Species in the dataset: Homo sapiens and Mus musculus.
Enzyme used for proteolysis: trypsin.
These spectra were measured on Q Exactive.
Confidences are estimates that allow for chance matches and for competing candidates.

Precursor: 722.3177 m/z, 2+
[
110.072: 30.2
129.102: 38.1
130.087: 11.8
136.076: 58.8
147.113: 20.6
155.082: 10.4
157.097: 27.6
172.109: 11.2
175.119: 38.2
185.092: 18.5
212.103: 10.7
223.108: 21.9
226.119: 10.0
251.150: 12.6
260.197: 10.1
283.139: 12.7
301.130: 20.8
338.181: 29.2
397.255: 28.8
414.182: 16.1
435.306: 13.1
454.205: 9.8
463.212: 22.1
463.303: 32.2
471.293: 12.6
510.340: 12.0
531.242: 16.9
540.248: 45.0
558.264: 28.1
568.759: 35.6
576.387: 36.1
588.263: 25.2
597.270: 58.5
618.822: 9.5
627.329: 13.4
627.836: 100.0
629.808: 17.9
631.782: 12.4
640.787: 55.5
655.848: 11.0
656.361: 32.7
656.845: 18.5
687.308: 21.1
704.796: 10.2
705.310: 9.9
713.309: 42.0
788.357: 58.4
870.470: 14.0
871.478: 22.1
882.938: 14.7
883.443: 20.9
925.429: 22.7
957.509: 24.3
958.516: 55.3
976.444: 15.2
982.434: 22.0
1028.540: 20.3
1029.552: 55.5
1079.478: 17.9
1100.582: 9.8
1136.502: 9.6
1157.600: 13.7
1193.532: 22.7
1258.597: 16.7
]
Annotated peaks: 110.072 (imm(H)) | 136.076 (imm(Y)) | 155.082 (internal-GP) | 175.119 (y1) | 212.103 (internal-GGP) | 223.108 (a2) | 338.181 (y2) | 454.205 (y7-H2O²⁺) | 463.212 (y7²⁺) | 531.242 (y9-H2O²⁺) | 540.248 (y9²⁺) | 558.264 (y4) | 568.759 (y10²⁺) | 588.263 (y11-H2O²⁺) | 597.270 (y11²⁺) | 631.782 (y12-H2O²⁺) | 640.787 (y12²⁺) | 687.308 (y5) | 713.309 (p-H2O²⁺) | 788.357 (y6) | 982.434 (y8) | 1079.478 (y9) | 1136.502 (y10) | 1193.532 (y11)
Best candidate: YSGGPGHTEGYYR (99%)
Mods: none; Monoisotopic mass: 1442.6215 Da; Mass error: -0.4 ppm; Cleavages seen: 11 of 12; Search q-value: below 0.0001; Protein's organism: Homo sapiens; Measured neutral mass: 1442.621 Da; Residues whose order the peaks leave open: G10-Y11
Likely also present: MGPGAASGGERPNLK, 2+, precursor 721.36. Ions: 147.113 (y1) | 260.197 (y2) | 414.182 (b5) | 471.293 (y4) | 957.509 (y9) | 1028.540 (y10)